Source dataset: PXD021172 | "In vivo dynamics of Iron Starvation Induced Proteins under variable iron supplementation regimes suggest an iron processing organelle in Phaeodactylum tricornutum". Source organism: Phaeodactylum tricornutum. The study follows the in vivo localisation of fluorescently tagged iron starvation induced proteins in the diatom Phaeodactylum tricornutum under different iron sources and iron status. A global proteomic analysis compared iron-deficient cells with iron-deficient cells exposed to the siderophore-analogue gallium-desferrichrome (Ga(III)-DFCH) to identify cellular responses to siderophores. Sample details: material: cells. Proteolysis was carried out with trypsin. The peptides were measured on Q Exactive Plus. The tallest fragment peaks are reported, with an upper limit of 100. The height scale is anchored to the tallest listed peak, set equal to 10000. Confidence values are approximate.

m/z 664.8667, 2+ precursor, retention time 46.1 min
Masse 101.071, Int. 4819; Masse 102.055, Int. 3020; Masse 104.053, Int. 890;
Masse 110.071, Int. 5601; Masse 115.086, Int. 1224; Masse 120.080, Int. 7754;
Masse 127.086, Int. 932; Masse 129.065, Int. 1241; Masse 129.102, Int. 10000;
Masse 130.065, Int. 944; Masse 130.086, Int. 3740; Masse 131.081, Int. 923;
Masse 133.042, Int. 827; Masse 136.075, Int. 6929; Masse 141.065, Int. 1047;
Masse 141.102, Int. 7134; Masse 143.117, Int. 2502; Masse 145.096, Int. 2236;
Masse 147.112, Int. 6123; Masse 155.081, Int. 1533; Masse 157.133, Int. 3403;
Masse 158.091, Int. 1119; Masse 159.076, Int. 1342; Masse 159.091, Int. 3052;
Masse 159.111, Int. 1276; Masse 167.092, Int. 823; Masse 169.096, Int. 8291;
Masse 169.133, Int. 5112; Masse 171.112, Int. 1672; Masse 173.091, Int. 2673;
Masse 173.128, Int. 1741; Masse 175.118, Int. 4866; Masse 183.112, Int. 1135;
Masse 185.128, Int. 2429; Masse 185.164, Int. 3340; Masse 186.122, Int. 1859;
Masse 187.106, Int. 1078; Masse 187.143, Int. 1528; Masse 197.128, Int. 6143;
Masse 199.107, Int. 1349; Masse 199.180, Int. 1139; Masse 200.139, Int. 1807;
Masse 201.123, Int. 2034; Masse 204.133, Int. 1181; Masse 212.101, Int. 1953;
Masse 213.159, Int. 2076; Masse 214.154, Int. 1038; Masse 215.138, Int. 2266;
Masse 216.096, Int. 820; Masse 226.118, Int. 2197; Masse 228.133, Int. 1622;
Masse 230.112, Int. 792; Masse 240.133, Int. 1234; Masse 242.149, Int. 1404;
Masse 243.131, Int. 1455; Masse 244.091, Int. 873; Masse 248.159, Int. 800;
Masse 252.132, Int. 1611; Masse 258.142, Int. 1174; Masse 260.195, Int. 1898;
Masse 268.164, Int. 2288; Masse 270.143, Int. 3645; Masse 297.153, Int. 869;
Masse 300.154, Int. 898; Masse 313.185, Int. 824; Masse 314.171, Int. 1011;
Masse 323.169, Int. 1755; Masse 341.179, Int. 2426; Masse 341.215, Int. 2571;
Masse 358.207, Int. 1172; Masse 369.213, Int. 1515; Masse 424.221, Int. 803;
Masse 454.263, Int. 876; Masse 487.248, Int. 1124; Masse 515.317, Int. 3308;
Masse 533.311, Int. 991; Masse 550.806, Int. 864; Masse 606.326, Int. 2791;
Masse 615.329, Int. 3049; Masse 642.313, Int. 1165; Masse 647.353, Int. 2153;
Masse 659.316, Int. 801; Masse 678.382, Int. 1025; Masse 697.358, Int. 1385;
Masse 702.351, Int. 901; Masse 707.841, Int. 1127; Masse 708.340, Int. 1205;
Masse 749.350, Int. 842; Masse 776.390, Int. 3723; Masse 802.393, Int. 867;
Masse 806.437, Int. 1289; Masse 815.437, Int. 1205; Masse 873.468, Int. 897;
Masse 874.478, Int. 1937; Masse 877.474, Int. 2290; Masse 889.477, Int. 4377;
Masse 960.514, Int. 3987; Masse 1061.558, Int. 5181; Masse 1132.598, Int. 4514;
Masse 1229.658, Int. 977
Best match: VPATALENC(cam)LIK
Conf.: firm, 99%
Theoretical neutral mass: 1327.7170 Da; Intensity explained: 37%; Cleavages seen: 10 of 11; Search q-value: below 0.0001; Organism: Phaeodactylum tricornutum; Precursor neutral mass: 1327.719 Da; Order taken from the database: C9-L10
Peak annotations: 102.055 is Imm-E, 129.102 is y1-H2O, 130.086 is y1-NH3, 133.042 is Imm-C(cam), 147.112 is y1, 169.133 is a2, 197.128 is b2, 252.132 is internal-PAT-H2O, 260.195 is y2, 268.164 is b3, 270.143 is internal-PAT, 314.171 is internal-ALE, 341.179 is internal-PATA, 341.215 is a4, 369.213 is b4, 454.263 is internal-PATAL, 533.311 is y4, 606.326 is y11-H2O++, 615.329 is y11++, 647.353 is y5, 776.390 is y6, 889.477 is y7, 960.514 is y8, 1061.558 is y9, 1132.598 is y10, 1229.658 is y11